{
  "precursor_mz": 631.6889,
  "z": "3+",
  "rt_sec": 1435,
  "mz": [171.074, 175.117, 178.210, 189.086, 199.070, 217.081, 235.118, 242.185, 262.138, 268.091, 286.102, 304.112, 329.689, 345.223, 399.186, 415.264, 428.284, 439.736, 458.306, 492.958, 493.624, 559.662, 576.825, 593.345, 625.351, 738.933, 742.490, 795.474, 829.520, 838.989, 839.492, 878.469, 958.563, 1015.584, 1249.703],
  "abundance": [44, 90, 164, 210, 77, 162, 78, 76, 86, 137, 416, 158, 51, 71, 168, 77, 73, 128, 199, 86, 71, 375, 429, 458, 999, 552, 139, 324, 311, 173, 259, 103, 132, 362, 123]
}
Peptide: DTSLKVPHGESGKVIGIR (almost certain, 99%)
Monoisotopic mass: 1892.0480 Da
Precursor mass error: -1.6 ppm
Explained intensity: 91%
Bonds covered: 13 of 17
Protein: DNA-directed RNA polymerase subunit beta (rpoB, P60281)
Position in protein: 825-842
Observed mass: 1892.045 Da
Interpreted peaks: 175.12 y1; 189.09 a2; 199.07 b2-H2O; 217.08 b2; 235.12 PH internal; 242.19 LK internal; 286.10 b3-H2O; 304.11 b3; 345.22 y3; 399.19 b4-H2O; 415.26 y8++; 428.28 SLKV internal; 439.74 b8++; 458.31 y4; 559.66 y16+++; 576.83 y11++; 593.35 y17+++; 625.35 y12++; 738.93 y14++; 742.49 y7; 795.47 y15++; 829.52 y8; 838.99 y16++; 839.49 y16++ iso1; 878.47 b8; 958.56 y9; 1015.58 y10; 1249.70 y12

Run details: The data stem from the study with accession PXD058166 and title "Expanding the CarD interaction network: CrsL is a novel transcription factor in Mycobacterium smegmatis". Origin (species): Mycolicibacterium smegmatis. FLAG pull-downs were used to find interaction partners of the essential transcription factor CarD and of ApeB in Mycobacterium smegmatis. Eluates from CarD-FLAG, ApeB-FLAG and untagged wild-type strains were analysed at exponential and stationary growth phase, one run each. Conditions of this sample: material: cells; genotype: CarD-FLAG; treatment: anhydrotetracycline induction; dose: 1 ng/mL anhydrotetracycline; time: stationary phase (24 h); medium: Middlebrook 7H9 with 0.2% glycerol and 0.05% Tween 80; extract: anti-FLAG immunoprecipitation eluate. Proteolysis: trypsin. Precursors were fragmented using HCD; instrument: Orbitrap Fusion Lumos.